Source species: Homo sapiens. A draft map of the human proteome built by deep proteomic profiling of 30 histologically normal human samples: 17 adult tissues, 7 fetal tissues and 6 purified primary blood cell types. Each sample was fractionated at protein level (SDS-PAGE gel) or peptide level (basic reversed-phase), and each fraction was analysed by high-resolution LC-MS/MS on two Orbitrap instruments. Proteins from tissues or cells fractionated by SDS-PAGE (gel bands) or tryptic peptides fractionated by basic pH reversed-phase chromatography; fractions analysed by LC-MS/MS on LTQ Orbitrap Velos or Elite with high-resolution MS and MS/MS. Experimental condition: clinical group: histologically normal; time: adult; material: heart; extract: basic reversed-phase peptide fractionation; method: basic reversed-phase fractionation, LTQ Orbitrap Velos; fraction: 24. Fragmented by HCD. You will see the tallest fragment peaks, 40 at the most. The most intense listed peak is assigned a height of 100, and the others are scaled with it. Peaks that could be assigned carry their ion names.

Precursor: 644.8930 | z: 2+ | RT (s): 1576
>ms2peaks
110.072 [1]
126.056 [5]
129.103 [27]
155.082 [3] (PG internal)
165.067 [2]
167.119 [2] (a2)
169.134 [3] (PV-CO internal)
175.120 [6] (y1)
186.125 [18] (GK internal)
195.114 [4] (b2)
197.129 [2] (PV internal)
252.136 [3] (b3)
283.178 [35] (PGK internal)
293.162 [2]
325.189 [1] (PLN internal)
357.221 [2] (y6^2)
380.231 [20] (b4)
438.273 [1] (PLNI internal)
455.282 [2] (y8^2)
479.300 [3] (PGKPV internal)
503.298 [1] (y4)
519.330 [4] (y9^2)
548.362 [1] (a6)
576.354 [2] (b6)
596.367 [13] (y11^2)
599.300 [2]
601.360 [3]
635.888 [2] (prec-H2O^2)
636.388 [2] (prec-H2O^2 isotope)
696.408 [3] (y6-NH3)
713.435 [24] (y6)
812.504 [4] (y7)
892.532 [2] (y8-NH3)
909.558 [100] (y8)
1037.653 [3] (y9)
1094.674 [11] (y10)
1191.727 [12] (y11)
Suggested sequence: PPGKPVPLNITR (almost certain)
Molecular formula: C59H101N17O15
Intensity explained: 87%
Species: Homo sapiens
Order not fixed by the main ion series: P7-L8, N9-T11